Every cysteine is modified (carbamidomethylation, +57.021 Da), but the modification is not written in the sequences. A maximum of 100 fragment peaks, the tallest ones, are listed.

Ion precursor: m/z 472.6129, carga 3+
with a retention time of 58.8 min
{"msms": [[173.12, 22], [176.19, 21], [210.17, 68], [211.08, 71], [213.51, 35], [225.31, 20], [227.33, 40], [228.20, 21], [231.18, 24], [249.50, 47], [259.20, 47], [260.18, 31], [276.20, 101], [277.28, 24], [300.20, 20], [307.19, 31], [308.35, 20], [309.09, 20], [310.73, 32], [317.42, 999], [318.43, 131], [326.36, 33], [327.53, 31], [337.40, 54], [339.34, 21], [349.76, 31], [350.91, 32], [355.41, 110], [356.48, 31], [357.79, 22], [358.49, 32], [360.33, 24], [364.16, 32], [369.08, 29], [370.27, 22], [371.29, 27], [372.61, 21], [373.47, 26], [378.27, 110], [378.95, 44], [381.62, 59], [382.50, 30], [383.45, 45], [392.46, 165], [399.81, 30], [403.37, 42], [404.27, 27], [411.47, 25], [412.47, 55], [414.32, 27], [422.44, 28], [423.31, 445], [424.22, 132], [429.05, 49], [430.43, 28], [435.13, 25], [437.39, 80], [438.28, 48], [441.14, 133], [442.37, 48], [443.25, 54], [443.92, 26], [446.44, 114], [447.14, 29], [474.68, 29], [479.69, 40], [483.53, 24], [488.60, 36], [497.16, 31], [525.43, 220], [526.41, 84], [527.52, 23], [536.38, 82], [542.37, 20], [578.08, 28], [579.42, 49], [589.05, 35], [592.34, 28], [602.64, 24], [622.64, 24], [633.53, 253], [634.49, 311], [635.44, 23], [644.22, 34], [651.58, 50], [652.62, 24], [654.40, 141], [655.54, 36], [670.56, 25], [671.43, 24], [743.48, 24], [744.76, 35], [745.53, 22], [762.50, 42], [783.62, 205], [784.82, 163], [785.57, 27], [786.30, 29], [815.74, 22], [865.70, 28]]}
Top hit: KLLGIEEPLFTR
Estimated probability: 99%
Runners-up: none in contention
PTMs: none; Mass error: -1.1 ppm; Intensity explained: 51%; Bonds covered: 7 of 11; Precursor neutral mass: 1414.817 Da; Stretches of unproven order: K1-L3, G4-I5, T11-R12
Fragment assignments: {"276.20": "y2", "423.31": "y3", "536.38": "y4", "633.53": "y5", "317.42": "y5²⁺", "762.50": "y6", "446.44": "y7²⁺", "355.41": "b3", "525.43": "b5", "654.40": "b6", "783.62": "b7", "392.46": "b7²⁺", "441.14": "b8²⁺", "437.39": "y7-H2O²⁺", "356.48": "b3 13C", "424.22": "y3 13C", "526.41": "b5 13C", "655.54": "b6 13C"}

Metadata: Species sampled: Sus scrofa domesticus. SDS protein extraction, SDS-PAGE (4-20%) cut into 20 bands, in-gel digestion, C18 zip-tip cleanup; nanoLC (PepMap C18 50 cm, 90 min gradient) on LTQ Orbitrap Velos, positive DDA top-20 CID. Recorded for this sample: strain: Pietrain; material: ejaculated spermatozoa; health: mature fertile; fraction: gel band 3; extract: SDS extraction, SDS-PAGE in-gel tryptic digest. The sample was digested using trypsin. The instrument in this experiment was LTQ Orbitrap Velos; ions were fragmented by CID. Fragment m/z values are accurate only to about 0.5.